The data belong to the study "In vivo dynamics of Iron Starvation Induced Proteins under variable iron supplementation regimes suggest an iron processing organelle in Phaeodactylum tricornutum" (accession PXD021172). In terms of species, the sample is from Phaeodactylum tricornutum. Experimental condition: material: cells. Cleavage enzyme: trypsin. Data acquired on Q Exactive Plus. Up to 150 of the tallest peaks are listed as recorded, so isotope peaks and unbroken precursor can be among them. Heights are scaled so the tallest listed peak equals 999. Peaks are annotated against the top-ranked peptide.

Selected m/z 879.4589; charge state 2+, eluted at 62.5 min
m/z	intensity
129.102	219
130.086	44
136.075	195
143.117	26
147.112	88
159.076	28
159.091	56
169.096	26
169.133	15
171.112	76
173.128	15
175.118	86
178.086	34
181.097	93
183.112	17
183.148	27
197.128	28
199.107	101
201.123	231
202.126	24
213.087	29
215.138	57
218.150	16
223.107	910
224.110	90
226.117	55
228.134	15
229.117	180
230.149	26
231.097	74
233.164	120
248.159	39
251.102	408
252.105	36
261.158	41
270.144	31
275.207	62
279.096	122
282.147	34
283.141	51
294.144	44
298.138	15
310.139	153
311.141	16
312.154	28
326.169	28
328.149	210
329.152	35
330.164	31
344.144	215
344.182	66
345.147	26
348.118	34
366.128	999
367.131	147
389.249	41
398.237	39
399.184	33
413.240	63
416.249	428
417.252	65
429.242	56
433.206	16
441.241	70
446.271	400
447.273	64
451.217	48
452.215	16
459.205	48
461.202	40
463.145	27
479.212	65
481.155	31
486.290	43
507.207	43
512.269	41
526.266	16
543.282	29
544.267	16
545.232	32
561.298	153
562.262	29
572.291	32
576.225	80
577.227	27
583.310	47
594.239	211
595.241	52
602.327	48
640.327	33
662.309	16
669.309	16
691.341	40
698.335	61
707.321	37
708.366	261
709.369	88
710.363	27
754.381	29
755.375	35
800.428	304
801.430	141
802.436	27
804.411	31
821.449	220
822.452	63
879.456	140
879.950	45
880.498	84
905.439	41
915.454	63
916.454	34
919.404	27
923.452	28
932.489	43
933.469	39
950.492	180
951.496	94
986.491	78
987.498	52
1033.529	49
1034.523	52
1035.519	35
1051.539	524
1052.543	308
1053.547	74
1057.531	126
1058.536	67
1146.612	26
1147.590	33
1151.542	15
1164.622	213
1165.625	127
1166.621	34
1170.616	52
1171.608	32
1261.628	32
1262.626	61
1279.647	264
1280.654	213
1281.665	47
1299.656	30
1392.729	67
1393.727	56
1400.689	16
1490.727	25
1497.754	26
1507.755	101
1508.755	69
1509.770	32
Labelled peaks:
- 147.112: y1+
- 248.159: y2+
- 416.249: y4+
- 602.327: y5+
- 800.428: y7+
- 915.454: y8+
- 986.491: y9+
- 1057.531: y10+
- 1170.616: y11+
- 1299.656: y12+
- 1400.689: y13+
- 1497.754: y14+
- 261.158: b2+
- 129.102: y1-H2O+
- 130.086: y1-NH3+
- 230.149: y2-H2O+
- 398.237: y4-H2O+
- 233.164: a2+
- 879.456: parent++
- 159.091: imm W
- 417.252: y4+ isotope
- 801.430: y7+ isotope
- 802.436: y7+ 2nd isotope
- 879.950: parent++ isotope
- 916.454: y8+ isotope
- 987.498: y9+ isotope
- 1058.536: y10+ isotope
Shortlist:
#1 LFPTEIAADPTWPATK (firm, 99%)
Modified residues: none; Error: -0.2 ppm; Intensity explained: 18%; From protein: Amine oxidase (PTTT1_LOCUS12272, A0A8J9X259); Protein positions: 468-483; Organism: Phaeodactylum tricornutum; Precursor neutral mass: 1756.903 Da; Order taken from the database: L1-F2, P10-T11, P13-A14
Likely co-fragmented peptide: SYDLDITEIFDGNKK (2+, m/z 879.43): b2+ 251.102, y2+ 275.207, b3+ 366.128, y3+ 389.249, y4+ 446.271, b4+ 479.212, y5+ 561.298, b5+ 594.239, b6+ 707.321, y6+ 708.366, y7+ 821.449, y8+ 950.492, y9+ 1051.539, y10+ 1164.622, y11+ 1279.647, y12+ 1392.729, y13+ 1507.755